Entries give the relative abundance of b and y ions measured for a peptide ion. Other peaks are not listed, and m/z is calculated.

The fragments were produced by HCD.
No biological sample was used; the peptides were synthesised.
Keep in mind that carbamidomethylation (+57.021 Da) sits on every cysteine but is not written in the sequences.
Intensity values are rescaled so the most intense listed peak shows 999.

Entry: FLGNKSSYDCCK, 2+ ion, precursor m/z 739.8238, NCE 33
1) 1332.535   40 (b11+)
2) 1331.572   30 (y11+)
3) 1218.488   559 (y10+)
4) 1172.504   40 (b10+)
5) 1161.466   80 (y9+)
6) 1047.423   260 (y8+)
7) 1012.473   120 (b9+)
8) 919.328   999 (y7+)
9) 897.446   30 (b8+)
10) 832.296   420 (y6+)
11) 745.264   180 (y5+)
12) 734.383   30 (b7+)
13) 666.290   320 (y11++)
14) 647.351   80 (b6+)
15) 609.748   430 (y10++)
16) 586.756   10 (b10++)
17) 582.201   250 (y4+)
18) 581.237   120 (y9++)
19) 560.319   50 (b5+)
20) 524.215   90 (y8++)
21) 467.174   460 (y3+)
22) 432.224   90 (b4+)
23) 318.181   110 (b3+)
24) 307.143   300 (y2+)
25) 261.160   330 (b2+)
26) 147.113   110 (y1+)

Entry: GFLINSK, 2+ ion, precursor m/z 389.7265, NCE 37
1) 574.356   290 (y5+)
2) 461.272   539 (y4+)
3) 348.188   999 (y3+)
4) 318.181   10 (b3+)
5) 234.145   959 (y2+)
6) 205.097   270 (b2+)
7) 147.113   340 (y1+)

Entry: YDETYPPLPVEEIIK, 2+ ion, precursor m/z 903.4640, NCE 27
1) 1398.788   20 (y12+)
2) 1297.740   60 (y11+)
3) 1134.677   999 (y10+)
4) 1037.624   90 (y9+)
5) 827.487   70 (y7+)
6) 672.251   70 (b5+)
7) 649.374   20 (y11++)
8) 567.842   310 (y10++)
9) 509.188   100 (b4+)
10) 408.140   70 (b3+)
11) 279.098   60 (b2+)

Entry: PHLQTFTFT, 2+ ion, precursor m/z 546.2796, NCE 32
1) 972.494   253 (b8+)
2) 825.425   872 (b7+)
3) 724.378   478 (b6+)
4) 577.309   436 (b5+)
5) 476.262   478 (b4+)
6) 413.216   295 (b7++)
7) 348.203   169 (b3+)
8) 267.134   999 (y2+)
9) 235.119   900 (b2+)
10) 120.066   802 (y1+)